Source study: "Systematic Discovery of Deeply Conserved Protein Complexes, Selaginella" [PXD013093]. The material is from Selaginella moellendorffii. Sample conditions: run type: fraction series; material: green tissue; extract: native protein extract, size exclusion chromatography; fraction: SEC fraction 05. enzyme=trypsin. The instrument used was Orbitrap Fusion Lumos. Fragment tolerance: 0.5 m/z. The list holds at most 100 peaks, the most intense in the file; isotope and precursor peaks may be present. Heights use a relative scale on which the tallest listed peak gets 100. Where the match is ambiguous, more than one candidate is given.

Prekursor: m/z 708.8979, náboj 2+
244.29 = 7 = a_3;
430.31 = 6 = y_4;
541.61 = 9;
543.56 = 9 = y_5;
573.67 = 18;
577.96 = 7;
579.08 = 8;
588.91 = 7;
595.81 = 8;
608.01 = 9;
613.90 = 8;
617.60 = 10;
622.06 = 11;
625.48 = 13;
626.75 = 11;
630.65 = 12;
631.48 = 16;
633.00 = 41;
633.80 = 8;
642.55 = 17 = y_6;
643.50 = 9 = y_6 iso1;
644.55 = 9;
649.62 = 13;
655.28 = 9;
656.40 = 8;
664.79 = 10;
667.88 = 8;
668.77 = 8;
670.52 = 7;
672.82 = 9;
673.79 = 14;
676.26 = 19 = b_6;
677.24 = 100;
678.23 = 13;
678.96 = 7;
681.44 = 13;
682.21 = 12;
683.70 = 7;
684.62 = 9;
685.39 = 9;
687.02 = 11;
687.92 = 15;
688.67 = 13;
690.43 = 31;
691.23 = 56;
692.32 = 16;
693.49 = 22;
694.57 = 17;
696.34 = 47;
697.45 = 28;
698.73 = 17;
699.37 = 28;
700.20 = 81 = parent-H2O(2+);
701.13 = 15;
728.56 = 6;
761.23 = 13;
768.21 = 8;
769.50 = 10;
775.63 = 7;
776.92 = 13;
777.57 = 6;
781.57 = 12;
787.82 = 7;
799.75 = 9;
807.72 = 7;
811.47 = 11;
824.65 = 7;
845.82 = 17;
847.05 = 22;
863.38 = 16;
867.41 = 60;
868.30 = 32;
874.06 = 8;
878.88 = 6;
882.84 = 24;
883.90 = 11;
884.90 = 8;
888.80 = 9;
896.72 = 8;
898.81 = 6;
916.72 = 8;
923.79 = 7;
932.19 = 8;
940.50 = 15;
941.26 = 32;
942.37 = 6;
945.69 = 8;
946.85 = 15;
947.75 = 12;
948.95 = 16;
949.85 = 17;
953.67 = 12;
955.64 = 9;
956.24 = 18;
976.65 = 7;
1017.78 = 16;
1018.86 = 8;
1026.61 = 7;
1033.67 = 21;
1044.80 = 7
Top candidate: GVDKEM[Oxidation]VVLLAAR
Confidence: probable, 90%
Molecular formula: C61H109N17O19S; Mass error: +0.4 ppm; Bond coverage: 4 of 12; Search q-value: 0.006; Observed mass: 1415.781 Da; Order not fixed by the main ion series: G1-M6, L10-R13